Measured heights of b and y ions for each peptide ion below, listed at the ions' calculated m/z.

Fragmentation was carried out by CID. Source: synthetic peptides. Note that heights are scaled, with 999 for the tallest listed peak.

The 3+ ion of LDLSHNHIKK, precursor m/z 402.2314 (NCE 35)
147.113 [20] (y1)
229.118 [170] (b2)
320.200 [30] (y5²⁺)
342.202 [10] (b3)
388.292 [60] (y3)
432.246 [180] (y7²⁺)
465.743 [10] (b8²⁺)
488.788 [999] (y8²⁺)
529.791 [60] (b9²⁺)
546.301 [719] (y9²⁺)

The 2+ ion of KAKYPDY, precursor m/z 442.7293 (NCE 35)
182.081 [270] (y1)
200.139 [110] (b2)
294.679 [30] (b5²⁺)
297.108 [110] (y2)
328.234 [120] (b3)
352.192 [999] (b6²⁺)
378.682 [60] (y6²⁺)
394.161 [430] (y3)
491.298 [120] (b4)
557.224 [210] (y4)
588.350 [50] (b5)
685.319 [230] (y5)
703.377 [290] (b6)
756.356 [879] (y6)

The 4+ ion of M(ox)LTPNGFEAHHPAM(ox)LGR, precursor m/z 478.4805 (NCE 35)
261.127 [119] (b2)
330.679 [119] (y6²⁺)
335.840 [45] (y9³⁺)
345.224 [15] (y3)
362.174 [45] (b3)
378.854 [30] (y10³⁺)
399.208 [45] (y7²⁺)
427.877 [75] (y11³⁺)
446.884 [268] (y12³⁺)
467.737 [75] (y8²⁺)
484.898 [15] (y13³⁺)
492.260 [45] (y4)
503.256 [104] (y9²⁺)
517.249 [507] (y14³⁺)
550.932 [999] (y15³⁺)
567.777 [283] (y10²⁺)
588.626 [60] (y16³⁺)
626.282 [60] (b11²⁺)
630.292 [60] (b6)
641.311 [30] (y11²⁺)
660.350 [45] (y6)
669.822 [45] (y12²⁺)
726.844 [15] (y13²⁺)
775.370 [30] (y14²⁺)

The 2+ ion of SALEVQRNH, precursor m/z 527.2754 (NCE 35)
156.077 [120] (y1)
159.076 [40] (b2)
270.120 [70] (y2)
272.160 [160] (b3)
327.178 [70] (y5²⁺)
391.699 [230] (y6²⁺)
392.719 [20] (b7²⁺)
401.203 [220] (b4)
426.221 [340] (y3)
448.241 [999] (y7²⁺)
449.741 [60] (b8²⁺)
483.759 [130] (y8²⁺)
500.271 [390] (b5)
554.279 [689] (y4)
628.330 [50] (b6)
653.348 [659] (y5)
782.390 [410] (y6)
784.431 [160] (b7)
895.474 [90] (y7)
898.474 [519] (b8)